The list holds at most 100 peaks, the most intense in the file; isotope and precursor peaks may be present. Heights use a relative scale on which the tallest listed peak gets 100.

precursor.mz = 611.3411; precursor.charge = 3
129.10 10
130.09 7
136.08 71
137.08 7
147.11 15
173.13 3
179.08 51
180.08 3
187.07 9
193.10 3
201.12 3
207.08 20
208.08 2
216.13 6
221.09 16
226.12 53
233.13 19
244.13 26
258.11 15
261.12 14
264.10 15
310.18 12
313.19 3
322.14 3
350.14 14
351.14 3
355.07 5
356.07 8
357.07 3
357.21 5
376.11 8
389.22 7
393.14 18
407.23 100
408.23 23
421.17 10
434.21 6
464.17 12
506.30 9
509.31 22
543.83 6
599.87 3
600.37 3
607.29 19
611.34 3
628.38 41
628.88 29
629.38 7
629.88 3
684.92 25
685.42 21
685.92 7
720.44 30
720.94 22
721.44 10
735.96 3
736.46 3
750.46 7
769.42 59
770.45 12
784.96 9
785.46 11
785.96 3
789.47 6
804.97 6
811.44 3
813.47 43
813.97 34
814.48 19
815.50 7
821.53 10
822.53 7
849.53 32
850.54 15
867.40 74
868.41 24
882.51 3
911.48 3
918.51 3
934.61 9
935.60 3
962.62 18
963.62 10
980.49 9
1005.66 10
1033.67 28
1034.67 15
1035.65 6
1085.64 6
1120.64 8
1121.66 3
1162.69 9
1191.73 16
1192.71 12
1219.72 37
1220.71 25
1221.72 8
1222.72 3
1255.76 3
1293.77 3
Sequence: [+43.0058]-YGEALGLNRPVLVPYK - 0.99
Intensity explained: 51% | Protein: General transcription factor II-I repeat domain-containing protein 1 (GTF2IRD1, Q9UHL9) | Location: 814-829 | Organism: Homo sapiens | Neutral mass: 1831.001 Da | Residues whose order the peaks leave open: N8-R9, P10-L12
Marked peaks: y1-H2O (129.10), y1-NH3 (130.09), imm. Y (136.08), imm. Y 13C (137.08), y1 (147.11), a1 (179.08), a1 13C (180.08), int. GE (187.07), b1 (207.08), b1 13C (208.08), int. PY-CO (233.13), int. GEA (258.11), int. PY (261.12), b2 (264.10), y2 (310.18), y3-H2O (389.22), b3 (393.14), y3 (407.23), y3 13C (408.23), b4 (464.17), y4 (506.30), y10^2+ (599.87), y10^2+ 13C (600.37), p^3+ (611.34), y11^2+ (628.38), y11^2+ 13C (628.88), y12^2+ (684.92), y12^2+ 13C (685.42), y13^2+ (720.44), y13^2+ 13C (720.94), y13^2+ 13C2 (721.44), y14^2+ (784.96), y14^2+ 13C (785.46), y14^2+ 13C2 (785.96), y15-NH3^2+ (804.97), y15^2+ (813.47), y15^2+ 13C (813.97), y15^2+ 13C2 (814.48), y7 (815.50), y9 (1085.64), y11 (1255.76)

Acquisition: Source species: Homo sapiens. Experimental condition: strain: U2OS; treatment: hydroxyurea; time: 2 h; extract: His10-SUMO-2 conjugate purification (denaturing). Digest: trypsin. Fragmentation by HCD.